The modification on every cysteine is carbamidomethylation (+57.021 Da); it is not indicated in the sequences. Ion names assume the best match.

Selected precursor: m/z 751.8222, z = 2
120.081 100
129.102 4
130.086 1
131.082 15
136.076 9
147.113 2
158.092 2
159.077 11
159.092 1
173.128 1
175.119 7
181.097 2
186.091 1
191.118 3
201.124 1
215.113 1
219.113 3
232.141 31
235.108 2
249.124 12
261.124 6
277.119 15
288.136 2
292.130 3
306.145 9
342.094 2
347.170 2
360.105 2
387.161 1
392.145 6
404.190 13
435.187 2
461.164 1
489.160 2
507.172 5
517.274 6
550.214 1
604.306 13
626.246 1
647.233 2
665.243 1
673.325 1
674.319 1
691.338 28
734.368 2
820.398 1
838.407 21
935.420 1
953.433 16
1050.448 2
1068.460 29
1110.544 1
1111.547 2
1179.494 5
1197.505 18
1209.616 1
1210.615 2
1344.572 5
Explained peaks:
Imm-F	120.081
a2	131.082
y1-NH3	158.092
b2	159.077
int(SI-CO)	173.128
y1	175.119
int(AF-CO)	191.118
int(SI)	201.124
y2-NH3	215.113
int(AF)	219.113
y2	232.141
int(FS)	235.108
int(FE-CO)	249.124
int(FE)	277.119
b3-H2O	288.136
b3	306.145
int(EDD-H2O)	342.094
y3	347.170
int(EDD)	360.105
y4-NH3	387.161
int(FED)	392.145
y4	404.190
b4	435.187
int(FEDD)	507.172
y5	517.274
b5	550.214
y6	604.306
b6-H2O	647.233
b6	665.243
y7-H2O	673.325
y7	691.338
y8-H2O	820.398
y8	838.407
y9-H2O	935.420
y9	953.433
y10-H2O	1050.448
y10	1068.460
y11-H2O	1179.494
y11	1197.505
y12	1344.572
Proposed sequence: SAFEDDFSSIGDGR - almost certain
Mods: none | Calculated monoisotopic mass: 1501.6321 Da | Bond coverage: 12 of 13 | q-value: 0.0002 | Observed mass: 1501.630 Da

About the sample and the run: Protein digestion was performed with trypsin. Peptides were fragmented with HCD and the spectra were recorded on Q Exactive HF.